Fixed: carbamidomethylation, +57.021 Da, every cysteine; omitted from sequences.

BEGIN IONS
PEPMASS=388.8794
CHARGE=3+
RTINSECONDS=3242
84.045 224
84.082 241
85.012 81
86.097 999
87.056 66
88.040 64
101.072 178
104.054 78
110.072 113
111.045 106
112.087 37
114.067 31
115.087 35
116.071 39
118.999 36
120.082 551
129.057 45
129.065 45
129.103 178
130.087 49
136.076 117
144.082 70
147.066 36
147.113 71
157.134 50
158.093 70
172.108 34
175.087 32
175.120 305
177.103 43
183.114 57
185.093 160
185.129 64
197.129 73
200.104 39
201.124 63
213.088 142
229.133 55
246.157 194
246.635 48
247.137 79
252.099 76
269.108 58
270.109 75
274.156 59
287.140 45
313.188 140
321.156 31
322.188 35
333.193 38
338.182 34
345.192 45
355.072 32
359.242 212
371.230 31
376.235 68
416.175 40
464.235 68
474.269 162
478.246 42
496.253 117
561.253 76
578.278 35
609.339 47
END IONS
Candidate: KGFMNLDIAR
Est. probability: 0.99
Modifications: none | Formula: C51H85N15O14S | Theoretical neutral mass: 1163.6121 Da | Matched intensity: 51% | Residues the ladder does not order: K1-F3
Fragment annotation:
L/I immonium 86.097
F immonium 120.082
y1 175.120
K-NH3 immonium 84.082
y3 359.242
y2 246.157
y4 474.269
M immonium 104.054
b5-NH3 561.253
y1-NH3 158.093
b4 464.235
N immonium 87.056
D immonium 88.040
IA internal 185.129
y2-NH3 229.133
IA-CO internal 157.134
b3 333.193
R-NH3 immonium 112.087
b5 578.278

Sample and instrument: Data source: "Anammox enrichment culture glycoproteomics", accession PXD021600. The study's record names Candidatus Kuenenia stuttgartensis and Candidatus Brocadia sapporoensis. The study characterises the surface-layer protein glycosylation of anammox bacteria, mainly Ca. Kuenenia stuttgartiensis, using a new untargeted glycoproteomics approach that bins glycan masses from high-resolution shotgun proteomics data. Enrichment culture biomass and a gel-isolated putative surface-layer protein of Ca. Brocadia sapporoensis were analysed. Sample details: material: enrichment culture biomass. Protease for the digest: trypsin. Peptides were fragmented with HCD and the spectra were recorded on Q Exactive.